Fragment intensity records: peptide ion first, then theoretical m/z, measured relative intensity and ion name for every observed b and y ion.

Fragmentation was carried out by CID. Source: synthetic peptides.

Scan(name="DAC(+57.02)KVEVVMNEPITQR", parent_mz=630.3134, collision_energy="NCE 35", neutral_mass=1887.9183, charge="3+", ions={187.071: (10, "b2"), 259.158: (20, "y4++"), 287.636: (10, "b5++"), 303.178: (70, "y2"), 307.685: (210, "y5++"), 347.102: (40, "b3"), 372.206: (40, "y6++"), 401.692: (80, "b7++"), 404.225: (230, "y3"), 429.227: (100, "y7++"), 451.226: (340, "b8++"), 475.197: (40, "b4"), 494.748: (200, "y8++"), 516.746: (300, "b9++"), 517.309: (240, "y4"), 544.282: (120, "y9++"), 574.265: (340, "b5"), 593.816: (120, "y10++"), 614.362: (999, "y5"), 638.289: (400, "b11++"), 658.337: (20, "y11++"), 686.815: (50, "b12++"), 703.308: (190, "b6"), 707.872: (30, "y12++"), 743.405: (340, "y6"), 771.919: (20, "y13++"), 793.881: (110, "b14++"), 802.376: (330, "b7"), 851.934: (40, "y14++"), 857.448: (400, "y7"), 887.453: (30, "y15++"), 901.445: (480, "b8"), 988.488: (130, "y8"), 1032.485: (140, "b9"), 1087.556: (10, "y9"), 1146.528: (40, "b10"), 1275.571: (80, "b11")})

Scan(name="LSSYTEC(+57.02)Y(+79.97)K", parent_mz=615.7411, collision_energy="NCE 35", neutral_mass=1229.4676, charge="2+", ions={201.123: (120, "b2"), 288.155: (30, "b3"), 340.111: (70, "y4++"), 390.142: (260, "y2"), 390.635: (30, "y5++"), 451.219: (110, "b4"), 472.167: (80, "y6++"), 515.683: (549, "y7++"), 550.173: (539, "y3"), 552.266: (260, "b5"), 559.199: (380, "y8++"), 679.216: (200, "y4"), 681.309: (120, "b6"), 780.263: (999, "y5"), 841.340: (100, "b7"), 943.327: (370, "y6"), 1030.359: (679, "y7"), 1084.369: (130, "b8"), 1117.391: (170, "y8")})

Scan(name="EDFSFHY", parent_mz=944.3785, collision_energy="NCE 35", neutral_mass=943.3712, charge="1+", ions={319.140: (340, "y2"), 466.208: (130, "y3"), 479.177: (20, "b4"), 553.241: (80, "y4"), 626.246: (60, "b5"), 700.309: (809, "y5"), 763.305: (999, "b6"), 815.336: (90, "y6")})

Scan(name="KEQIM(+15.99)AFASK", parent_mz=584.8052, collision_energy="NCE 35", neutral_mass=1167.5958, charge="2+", ions={234.145: (180, "y2"), 258.145: (70, "b2"), 305.182: (220, "y3"), 323.665: (10, "b5++"), 359.184: (20, "b6++"), 386.203: (40, "b3"), 392.207: (20, "y7++"), 432.718: (20, "b7++"), 452.250: (180, "y4"), 468.236: (20, "b8++"), 499.287: (100, "b4"), 511.752: (60, "b9++"), 520.758: (30, "y9++"), 523.287: (260, "y5"), 646.323: (50, "b5"), 670.323: (300, "y6"), 717.360: (120, "b6"), 783.407: (340, "y7"), 864.428: (220, "b7"), 911.466: (589, "y8"), 935.466: (400, "b8"), 1022.498: (310, "b9"), 1040.508: (999, "y9")})

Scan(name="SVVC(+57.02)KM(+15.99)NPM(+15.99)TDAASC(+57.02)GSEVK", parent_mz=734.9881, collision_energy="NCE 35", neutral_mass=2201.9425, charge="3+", ions={246.181: (38, "y2"), 286.176: (75, "b3"), 375.224: (38, "y3"), 418.194: (19, "b7++"), 446.207: (38, "b4"), 462.256: (38, "y4"), 466.720: (19, "b8++"), 519.277: (113, "y5"), 540.238: (132, "b9++"), 562.748: (38, "y11++"), 574.302: (38, "b5"), 590.762: (113, "b10++"), 648.275: (264, "b11++"), 679.308: (264, "y6"), 683.794: (396, "b12++"), 684.792: (886, "y13++"), 719.312: (509, "b13++"), 721.337: (57, "b6"), 762.828: (94, "b14++"), 766.340: (622, "y7"), 815.331: (57, "y15++"), 835.380: (453, "b7"), 837.377: (471, "y8"), 842.844: (75, "b15++"), 871.354: (38, "b16++"), 879.379: (302, "y16++"), 908.414: (245, "y9"), 914.870: (94, "b17++"), 932.433: (38, "b8"), 959.394: (867, "y17++"), 979.392: (170, "b18++"), 1008.928: (999, "y18++"), 1023.441: (207, "y10"), 1028.926: (245, "b19++"), 1079.468: (38, "b9"), 1124.489: (170, "y11")})

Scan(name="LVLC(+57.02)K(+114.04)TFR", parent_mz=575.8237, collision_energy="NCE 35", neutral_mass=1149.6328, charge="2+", ions={175.119: (30, "y1"), 213.160: (120, "b2"), 322.187: (140, "y2"), 326.244: (40, "b3"), 333.190: (30, "y4++"), 413.205: (60, "y5++"), 423.235: (90, "y3"), 469.747: (999, "y6++"), 486.274: (20, "b4"), 488.768: (10, "b7++"), 519.282: (340, "y7++"), 665.373: (160, "y4"), 728.412: (40, "b5"), 825.404: (230, "y5"), 829.460: (60, "b6"), 938.488: (370, "y6"), 976.528: (50, "b7"), 1037.556: (10, "y7")})

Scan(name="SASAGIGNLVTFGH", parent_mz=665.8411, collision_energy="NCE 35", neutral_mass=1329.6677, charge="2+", ions={213.098: (60, "y2"), 246.108: (20, "b3"), 317.146: (20, "b4"), 360.167: (170, "y3"), 374.167: (40, "b5"), 461.214: (340, "y4"), 479.261: (20, "y9++"), 487.251: (190, "b6"), 507.772: (60, "y10++"), 543.291: (90, "y11++"), 544.273: (60, "b7"), 560.283: (220, "y5"), 586.807: (210, "y12++"), 622.325: (60, "y13++"), 658.315: (20, "b8"), 673.367: (50, "y6"), 771.400: (110, "b9"), 787.410: (150, "y7"), 844.431: (999, "y8"), 870.468: (150, "b10"), 957.515: (140, "y9"), 971.516: (120, "b11"), 1014.537: (250, "y10"), 1085.574: (50, "y11"), 1118.584: (60, "b12"), 1172.606: (20, "y12"), 1175.605: (40, "b13")})

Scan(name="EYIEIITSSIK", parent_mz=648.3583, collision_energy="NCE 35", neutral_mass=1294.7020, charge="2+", ions={260.197: (40, "y2"), 293.113: (120, "b2"), 347.229: (170, "y3"), 406.197: (80, "b3"), 434.261: (390, "y4"), 445.763: (10, "y8++"), 502.305: (130, "y9++"), 535.240: (999, "b4"), 583.837: (20, "y10++"), 761.408: (659, "b6"), 862.456: (80, "b7"), 890.519: (639, "y8"), 949.488: (50, "b8"), 1003.603: (260, "y9"), 1036.520: (30, "b9"), 1149.604: (40, "b10")})

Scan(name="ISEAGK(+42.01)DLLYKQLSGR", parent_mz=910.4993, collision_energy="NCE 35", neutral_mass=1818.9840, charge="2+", ions={319.172: (100, "y3"), 401.203: (20, "b4"), 432.257: (160, "y4"), 458.225: (10, "b5"), 560.315: (350, "y5"), 628.330: (80, "b6"), 681.891: (110, "y11++"), 688.410: (649, "y6"), 694.875: (10, "b12++"), 710.401: (240, "y12++"), 743.357: (230, "b7"), 745.920: (729, "y13++"), 751.417: (30, "b13++"), 810.441: (330, "y14++"), 851.473: (999, "y7"), 853.957: (350, "y15++"), 856.441: (170, "b8"), 964.557: (509, "y8"), 969.525: (90, "b9"), 1077.641: (799, "y9"), 1132.589: (110, "b10"), 1192.668: (729, "y10"), 1260.683: (40, "b11"), 1362.774: (60, "y11"), 1388.742: (140, "b12"), 1419.795: (270, "y12"), 1490.833: (70, "y13"), 1501.826: (120, "b13"), 1588.858: (50, "b14"), 1619.875: (10, "y14"), 1645.880: (30, "b15")})

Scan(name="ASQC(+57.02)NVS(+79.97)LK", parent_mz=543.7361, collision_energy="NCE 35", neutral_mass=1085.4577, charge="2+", ions={159.076: (20, "b2"), 260.197: (60, "y2"), 263.635: (30, "y4++"), 287.135: (20, "b3"), 320.657: (10, "y5++"), 400.672: (20, "y6++"), 427.195: (689, "y3"), 447.166: (100, "b4"), 464.702: (809, "y7++"), 508.218: (310, "y8++"), 526.264: (999, "y4"), 561.209: (40, "b5"), 640.307: (150, "y5"), 660.277: (270, "b6"), 800.337: (250, "y6"), 827.275: (20, "b7"), 928.396: (30, "y7"), 940.359: (70, "b8")})

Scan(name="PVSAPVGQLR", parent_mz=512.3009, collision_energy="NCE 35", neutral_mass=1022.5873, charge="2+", ions={175.119: (20, "y1"), 197.128: (210, "b2"), 284.160: (90, "b3"), 288.203: (20, "y2"), 335.206: (30, "y6++"), 355.198: (220, "b4"), 416.262: (20, "y3"), 452.250: (10, "b5"), 463.775: (20, "y9++"), 473.283: (40, "y4"), 551.319: (20, "b6"), 572.352: (20, "y5"), 608.340: (10, "b7"), 669.404: (819, "y6"), 740.441: (130, "y7"), 827.473: (999, "y8"), 849.483: (20, "b9"), 926.542: (40, "y9")})

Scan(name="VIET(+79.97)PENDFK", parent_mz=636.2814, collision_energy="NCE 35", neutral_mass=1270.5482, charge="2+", ions={213.160: (180, "b2"), 294.181: (230, "y2"), 326.650: (10, "y5++"), 342.202: (120, "b3"), 409.208: (60, "y3"), 465.684: (20, "y7++"), 523.216: (210, "b4"), 530.205: (280, "y8++"), 586.747: (999, "y9++"), 620.269: (40, "b5"), 652.294: (30, "y5"), 749.346: (509, "y6"), 863.355: (30, "b7"), 930.360: (240, "y7"), 978.382: (160, "b8"), 1059.403: (480, "y8"), 1125.450: (50, "b9")})

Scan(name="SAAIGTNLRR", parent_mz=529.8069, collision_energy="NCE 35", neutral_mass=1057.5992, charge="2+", ions={159.076: (262, "b2"), 175.119: (571, "y1"), 230.114: (951, "b3"), 330.201: (71, "y5++"), 331.220: (48, "y2"), 343.198: (119, "b4"), 358.712: (238, "y6++"), 400.219: (48, "b5"), 415.254: (476, "y7++"), 442.751: (119, "b9++"), 444.304: (95, "y3"), 450.772: (619, "y8++"), 486.291: (214, "y9++"), 501.267: (285, "b6"), 558.347: (71, "y4"), 615.310: (48, "b7"), 659.395: (95, "y5"), 716.416: (476, "y6"), 728.394: (24, "b8"), 829.500: (71, "y7"), 884.495: (999, "b9"), 900.537: (24, "y8")})